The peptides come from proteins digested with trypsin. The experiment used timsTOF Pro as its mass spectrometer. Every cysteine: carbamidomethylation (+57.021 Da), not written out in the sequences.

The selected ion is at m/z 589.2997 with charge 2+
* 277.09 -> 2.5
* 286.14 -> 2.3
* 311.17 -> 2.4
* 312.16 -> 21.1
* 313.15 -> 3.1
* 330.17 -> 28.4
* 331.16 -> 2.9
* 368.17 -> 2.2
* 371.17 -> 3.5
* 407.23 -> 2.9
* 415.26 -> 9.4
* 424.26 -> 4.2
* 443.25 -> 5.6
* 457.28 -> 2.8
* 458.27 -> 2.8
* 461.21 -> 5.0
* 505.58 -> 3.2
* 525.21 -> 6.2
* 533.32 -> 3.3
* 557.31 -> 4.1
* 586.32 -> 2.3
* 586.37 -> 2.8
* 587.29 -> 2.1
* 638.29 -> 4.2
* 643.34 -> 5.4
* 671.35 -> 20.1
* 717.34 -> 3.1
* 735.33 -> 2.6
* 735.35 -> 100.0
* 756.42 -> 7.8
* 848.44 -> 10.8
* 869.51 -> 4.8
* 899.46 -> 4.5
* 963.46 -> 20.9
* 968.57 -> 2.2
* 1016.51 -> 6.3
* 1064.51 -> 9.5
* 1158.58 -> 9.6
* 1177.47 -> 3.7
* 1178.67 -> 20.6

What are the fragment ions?
312.16,b3-H2O
330.17,b3
371.17,int PIC
415.26,a4
443.25,b4
525.21,y4
638.29,y5
671.35,y6-CH4SO
735.35,y6
848.44,y7
899.46,y8-CH4SO
963.46,y8
1064.51,y9

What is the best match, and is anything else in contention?
LTDLPICM[Oxidation]AK
Estimated confidence: 99%

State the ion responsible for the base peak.
m/z 735.35 is y6: the last 6 residues (PICMAK), charge 1+.

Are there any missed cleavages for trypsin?
No missed sites.

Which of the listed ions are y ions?
y4, y5, y6, y7, y8 and y9.